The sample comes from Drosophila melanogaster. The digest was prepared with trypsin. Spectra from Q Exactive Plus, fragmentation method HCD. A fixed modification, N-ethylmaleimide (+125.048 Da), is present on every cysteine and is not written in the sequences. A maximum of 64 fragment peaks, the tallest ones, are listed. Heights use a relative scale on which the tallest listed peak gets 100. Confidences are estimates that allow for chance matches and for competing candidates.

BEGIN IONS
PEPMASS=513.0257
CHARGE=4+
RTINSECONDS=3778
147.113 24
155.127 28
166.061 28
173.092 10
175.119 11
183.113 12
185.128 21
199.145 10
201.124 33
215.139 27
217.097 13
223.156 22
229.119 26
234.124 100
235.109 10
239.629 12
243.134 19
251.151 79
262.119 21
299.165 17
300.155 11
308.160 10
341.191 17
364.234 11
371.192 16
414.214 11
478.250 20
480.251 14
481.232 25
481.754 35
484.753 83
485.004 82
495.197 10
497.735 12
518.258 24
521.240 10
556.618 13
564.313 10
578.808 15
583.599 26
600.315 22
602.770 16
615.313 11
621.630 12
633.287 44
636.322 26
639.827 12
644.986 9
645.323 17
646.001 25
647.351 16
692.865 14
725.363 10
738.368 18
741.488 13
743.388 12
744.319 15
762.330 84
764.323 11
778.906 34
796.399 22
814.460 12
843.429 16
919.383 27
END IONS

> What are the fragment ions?
155.13	y1
223.16	a2
239.63	y4(2+)
251.15	b2
308.16	y5(2+)
341.19	y3
364.23	b3
414.21	internal LYH
478.25	y4
484.75	y16(4+)
485.00	y16(4+) isotope
564.31	b5
578.81	y9(2+)
600.32	y15(3+)
615.31	y5
636.32	y10(2+)
646.00	y16(3+)
647.35	b6-H2O
692.87	y11(2+)
743.39	y12(2+)
778.91	y13(2+)
843.43	y14(2+)

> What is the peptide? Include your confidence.
#1 IHLEATLDK[Label:13C(6)15N(2)]ELYHHGEK[Label:13C(6)15N(2)], 99%